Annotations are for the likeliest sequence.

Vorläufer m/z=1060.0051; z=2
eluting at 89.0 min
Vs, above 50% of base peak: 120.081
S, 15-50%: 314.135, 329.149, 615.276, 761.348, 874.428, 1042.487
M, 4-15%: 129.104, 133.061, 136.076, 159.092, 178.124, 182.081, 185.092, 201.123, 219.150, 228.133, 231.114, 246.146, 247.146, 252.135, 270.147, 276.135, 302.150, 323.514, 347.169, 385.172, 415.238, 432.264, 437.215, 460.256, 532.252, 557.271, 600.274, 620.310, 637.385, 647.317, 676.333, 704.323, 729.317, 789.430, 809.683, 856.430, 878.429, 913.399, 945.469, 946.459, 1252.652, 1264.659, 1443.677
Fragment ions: {"182.081": "y_1 +Y", "329.149": "y_2 +F", "676.333": "y_5 +FTV", "276.135": "b_3 +AGF", "347.169": "b_4 +A", "460.256": "b_5 +L", "704.323": "b_7 +DE", "761.348": "b_8 +G", "874.428": "b_9 +I", "945.469": "b_10 +A", "1443.677": "b_15", "557.271": "b_6-18", "856.430": "b_9-18", "1042.487": "b_11-17", "432.264": "a_5", "201.123": "int(TV)", "219.150": "int(VF-28)", "247.146": "int(VF)", "314.135": "int(PTD)", "385.172": "int(PTDA)", "120.081": "imm F", "136.076": "imm Y"}
Top hit: AGFALDEGIANPTDAFTVFY (99%)
Modified residues: none
Calculated mass: 2117.9946 Da
Species: Homo sapiens
Measured neutral mass: 2117.996 Da
Peptide ends: one end was not made by the enzyme
Residues the ladder does not order: A1-F3, D6-E7, N11-A15, F16-V18

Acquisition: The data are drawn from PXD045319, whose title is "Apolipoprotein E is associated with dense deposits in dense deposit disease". Species of origin: Homo sapiens. The sample: material: laser-microdissected glomeruli (FFPE kidney biopsy). Proteolysis: trypsin.